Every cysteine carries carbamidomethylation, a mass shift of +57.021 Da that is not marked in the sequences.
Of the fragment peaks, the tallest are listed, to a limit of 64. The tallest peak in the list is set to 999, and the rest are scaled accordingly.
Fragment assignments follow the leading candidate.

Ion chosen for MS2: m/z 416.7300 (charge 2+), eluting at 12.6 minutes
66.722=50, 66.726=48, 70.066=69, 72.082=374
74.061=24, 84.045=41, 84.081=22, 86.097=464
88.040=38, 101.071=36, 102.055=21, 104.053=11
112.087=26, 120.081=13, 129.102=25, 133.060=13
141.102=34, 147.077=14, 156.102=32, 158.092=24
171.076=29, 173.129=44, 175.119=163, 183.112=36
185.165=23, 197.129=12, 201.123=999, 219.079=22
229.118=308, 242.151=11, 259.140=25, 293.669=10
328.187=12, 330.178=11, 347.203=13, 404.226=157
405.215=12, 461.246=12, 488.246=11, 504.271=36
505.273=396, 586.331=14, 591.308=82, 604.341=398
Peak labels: 175.12 [y1], 347.20 [y3], 404.23 [y4], 505.27 [y5], 604.34 [y6], 229.12 [b2], 328.19 [b3], 158.09 [y1-NH3], 259.14 [y2-NH3], 330.18 [y3-NH3], 488.25 [y5-NH3], 586.33 [y6-H2O], 293.67 [y6-H2O 2+], 88.04 [a1], 201.12 [a2], 72.08 [imm(V)], 74.06 [imm(T)], 86.10 [imm(L/I)], 112.09 [imm(R-NH3)]
Likeliest peptide: DIVTGATR
ID confidence: near certain
Calculated monoisotopic mass: 831.4450 Da
Error: +0.5 ppm
Matched intensity: 82%
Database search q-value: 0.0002
Observed mass: 831.445 Da

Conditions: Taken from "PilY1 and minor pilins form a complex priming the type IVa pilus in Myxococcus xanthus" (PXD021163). The sample material stems from Myxococcus xanthus DK 1622. Peptides were produced with trypsin as the protease. The instrument in this experiment was Q Exactive.